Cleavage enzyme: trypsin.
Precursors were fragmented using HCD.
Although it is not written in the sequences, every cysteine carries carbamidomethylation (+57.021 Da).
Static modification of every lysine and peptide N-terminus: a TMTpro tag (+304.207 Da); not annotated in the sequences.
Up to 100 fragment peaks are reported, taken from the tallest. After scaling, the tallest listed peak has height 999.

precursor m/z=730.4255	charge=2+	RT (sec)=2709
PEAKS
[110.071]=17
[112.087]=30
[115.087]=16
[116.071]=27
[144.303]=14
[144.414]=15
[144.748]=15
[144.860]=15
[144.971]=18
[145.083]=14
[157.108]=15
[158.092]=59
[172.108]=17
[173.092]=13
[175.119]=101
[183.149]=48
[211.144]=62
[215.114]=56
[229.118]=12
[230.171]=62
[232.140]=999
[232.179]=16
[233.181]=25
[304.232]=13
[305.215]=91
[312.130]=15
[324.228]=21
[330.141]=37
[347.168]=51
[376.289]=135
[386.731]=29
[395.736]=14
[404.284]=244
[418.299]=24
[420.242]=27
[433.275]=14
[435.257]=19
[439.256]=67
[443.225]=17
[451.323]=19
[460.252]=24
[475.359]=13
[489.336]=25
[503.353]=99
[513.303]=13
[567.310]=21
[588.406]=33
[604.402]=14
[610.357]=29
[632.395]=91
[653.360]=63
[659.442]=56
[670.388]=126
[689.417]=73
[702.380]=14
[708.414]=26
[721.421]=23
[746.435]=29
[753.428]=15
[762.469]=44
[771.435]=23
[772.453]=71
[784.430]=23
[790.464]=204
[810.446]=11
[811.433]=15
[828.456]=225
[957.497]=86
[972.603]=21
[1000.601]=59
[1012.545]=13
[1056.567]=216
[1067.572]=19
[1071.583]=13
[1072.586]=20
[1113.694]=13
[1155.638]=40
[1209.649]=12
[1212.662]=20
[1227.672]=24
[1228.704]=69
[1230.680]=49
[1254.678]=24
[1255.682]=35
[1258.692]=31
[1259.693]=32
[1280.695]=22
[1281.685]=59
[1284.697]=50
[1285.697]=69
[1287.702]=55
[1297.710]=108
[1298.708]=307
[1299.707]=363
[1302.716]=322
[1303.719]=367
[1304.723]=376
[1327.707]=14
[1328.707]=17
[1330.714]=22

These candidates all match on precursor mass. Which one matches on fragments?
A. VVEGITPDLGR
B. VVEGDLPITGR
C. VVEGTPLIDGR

(C)
Matched ions (b and y): 13 for A, 11 for B and 17 for C.

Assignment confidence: very strong
Identified fragments: imm(R-NH3) 112.087, y1-H2O 157.108, y1-NH3 158.092, y1 175.119, int. PL-CO 183.149, int. PL 211.144, y2-NH3 215.114, int. VE 229.118, y2 232.140, whole tag 305.215, int. PLI 324.228, y3-NH3 330.141, y3 347.168, a1 376.289, b1 404.284, int. PLID 439.256, y4-NH3 443.225, y4 460.252, a2 475.359, b2 503.353, a3 604.402, b3 632.395, y6-NH3 653.360, y6 670.388, b4 689.417, p-H2O²⁺ 721.421, y7-H2O 753.428, a5 762.469, y7 771.435, b5-H2O 772.453, b5 790.464, y8-H2O 810.446, y8-NH3 811.433, y8 828.456, y9 957.497, a7 972.603, b7 1000.601, y10 1056.567, b8 1113.694, b9 1228.704